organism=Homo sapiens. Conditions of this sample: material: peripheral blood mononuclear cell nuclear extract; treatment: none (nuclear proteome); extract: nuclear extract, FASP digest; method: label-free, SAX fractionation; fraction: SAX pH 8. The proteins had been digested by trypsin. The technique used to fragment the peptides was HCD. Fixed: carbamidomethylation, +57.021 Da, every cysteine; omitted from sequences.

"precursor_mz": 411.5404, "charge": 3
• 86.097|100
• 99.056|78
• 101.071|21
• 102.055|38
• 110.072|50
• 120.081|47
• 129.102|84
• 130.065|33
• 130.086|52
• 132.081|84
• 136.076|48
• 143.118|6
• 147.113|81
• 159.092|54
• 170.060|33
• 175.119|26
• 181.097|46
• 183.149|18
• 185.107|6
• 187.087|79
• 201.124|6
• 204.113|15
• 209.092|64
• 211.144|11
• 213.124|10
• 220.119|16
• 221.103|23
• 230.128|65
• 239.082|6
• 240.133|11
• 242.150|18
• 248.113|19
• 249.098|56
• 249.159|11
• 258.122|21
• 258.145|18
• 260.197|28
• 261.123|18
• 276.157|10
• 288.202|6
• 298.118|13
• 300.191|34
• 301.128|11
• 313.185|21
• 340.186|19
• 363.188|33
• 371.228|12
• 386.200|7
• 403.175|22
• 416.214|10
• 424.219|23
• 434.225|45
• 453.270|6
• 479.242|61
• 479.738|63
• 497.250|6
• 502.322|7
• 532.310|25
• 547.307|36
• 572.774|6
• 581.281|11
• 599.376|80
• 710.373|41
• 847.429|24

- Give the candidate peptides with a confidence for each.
  AWQHYLASEK [99%]

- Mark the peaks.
  y1	147.113
y2	276.157
y3	363.188
y4	434.225
y5	547.307
y6	710.373
y7	847.429
y7^2	424.219
y9^2	581.281
b2	258.122
y1-H2O	129.102
y1-NH3	130.086
y2-H2O	258.145
y4-H2O	416.214
y8-H2O^2	479.242
y8-NH3^2	479.738
y9-NH3^2	572.774
a2	230.128
HY internal	301.128
imm. L/I	86.097
imm. Q	101.071
imm. E	102.055
imm. H	110.072
imm. Y	136.076
imm. W	159.092